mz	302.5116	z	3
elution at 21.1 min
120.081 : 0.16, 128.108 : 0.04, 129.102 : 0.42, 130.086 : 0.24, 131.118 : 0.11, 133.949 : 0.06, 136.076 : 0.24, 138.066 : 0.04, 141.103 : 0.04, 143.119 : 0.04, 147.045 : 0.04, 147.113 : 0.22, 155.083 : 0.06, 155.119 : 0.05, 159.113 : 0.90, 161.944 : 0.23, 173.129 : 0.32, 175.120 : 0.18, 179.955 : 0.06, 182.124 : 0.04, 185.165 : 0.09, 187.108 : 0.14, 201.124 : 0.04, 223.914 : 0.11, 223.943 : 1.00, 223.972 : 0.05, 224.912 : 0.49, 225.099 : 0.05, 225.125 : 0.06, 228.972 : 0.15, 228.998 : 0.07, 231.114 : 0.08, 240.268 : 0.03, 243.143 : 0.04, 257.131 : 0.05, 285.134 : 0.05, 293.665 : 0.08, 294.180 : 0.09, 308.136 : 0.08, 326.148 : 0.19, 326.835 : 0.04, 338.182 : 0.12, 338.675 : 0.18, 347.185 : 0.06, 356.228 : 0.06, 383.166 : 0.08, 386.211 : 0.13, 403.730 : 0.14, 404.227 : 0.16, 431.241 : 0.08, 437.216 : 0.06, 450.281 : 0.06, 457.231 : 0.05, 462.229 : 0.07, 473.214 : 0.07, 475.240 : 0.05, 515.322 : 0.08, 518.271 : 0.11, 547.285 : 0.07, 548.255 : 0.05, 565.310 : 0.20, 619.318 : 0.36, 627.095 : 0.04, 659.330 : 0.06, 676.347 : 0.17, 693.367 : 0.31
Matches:
* VLQDRFK 99%
PTMs: none; Formula: C41H68N12O11; Error: -0.1 ppm; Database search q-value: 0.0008; Measured neutral mass: 904.513 Da; Order taken from the database: none
Explained peaks: 120.081 (Imm-F), 129.102 (y1-H2O), 130.086 (y1-NH3), 147.113 (y1), 185.165 (a2), 294.180 (y2), 338.182 (y5-H2O++), 338.675 (y5-NH3++), 347.185 (y5++), 403.730 (y6++), 450.281 (y3), 565.310 (y4), 676.347 (y5-NH3), 693.367 (y5)

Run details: The sample: organism: Metallosphaera javensis; material: whole cells; treatment: none (host monoculture). The peptides result from digestion with trypsin. Mass spectrometer: Orbitrap Exploris 480. Fragmentation method: HCD.